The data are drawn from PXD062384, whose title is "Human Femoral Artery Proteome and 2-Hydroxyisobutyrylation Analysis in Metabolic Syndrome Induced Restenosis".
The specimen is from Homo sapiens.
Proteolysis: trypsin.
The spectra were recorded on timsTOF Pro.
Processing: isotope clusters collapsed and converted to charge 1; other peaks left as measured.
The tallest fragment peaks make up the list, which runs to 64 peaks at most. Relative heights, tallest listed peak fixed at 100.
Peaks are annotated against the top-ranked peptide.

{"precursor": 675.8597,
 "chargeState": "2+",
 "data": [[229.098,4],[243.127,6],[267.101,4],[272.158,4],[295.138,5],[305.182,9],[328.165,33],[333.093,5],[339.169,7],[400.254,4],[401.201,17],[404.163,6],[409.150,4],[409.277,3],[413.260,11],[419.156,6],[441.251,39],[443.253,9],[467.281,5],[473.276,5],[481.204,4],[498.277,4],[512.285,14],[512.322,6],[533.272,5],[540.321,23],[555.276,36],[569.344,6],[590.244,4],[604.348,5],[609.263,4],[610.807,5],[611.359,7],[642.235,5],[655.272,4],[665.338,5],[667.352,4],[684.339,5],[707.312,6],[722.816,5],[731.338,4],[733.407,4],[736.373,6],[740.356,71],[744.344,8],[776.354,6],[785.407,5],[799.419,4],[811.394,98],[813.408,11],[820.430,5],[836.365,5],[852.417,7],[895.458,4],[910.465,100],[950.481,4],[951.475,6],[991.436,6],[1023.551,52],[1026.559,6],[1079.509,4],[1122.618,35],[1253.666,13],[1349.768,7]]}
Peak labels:
m/z 910.465: y9
m/z 811.394: y8
m/z 740.356: y7
m/z 1023.551: y10
m/z 441.251: b4
m/z 555.276: y5
m/z 1122.618: y11
m/z 328.165: b3
m/z 540.321: b5
m/z 512.285: y10^2
m/z 1253.666: y12
m/z 413.260: a4
m/z 305.182: y3
m/z 611.359: b6
m/z 667.352: parent-NH3^2
m/z 229.098: b2
Best hit: PMVLVAGQYSTGK
Assignment confidence: 99%
Modifications: none
Molecular formula: C60H99N15O18S
Calculated mass: 1349.7013 Da
Precursor mass error: +2.6 ppm
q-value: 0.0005
Protein's organism: Homo sapiens
Residues the ladder does not order: G7-Q8, Y9-S10, T11-K13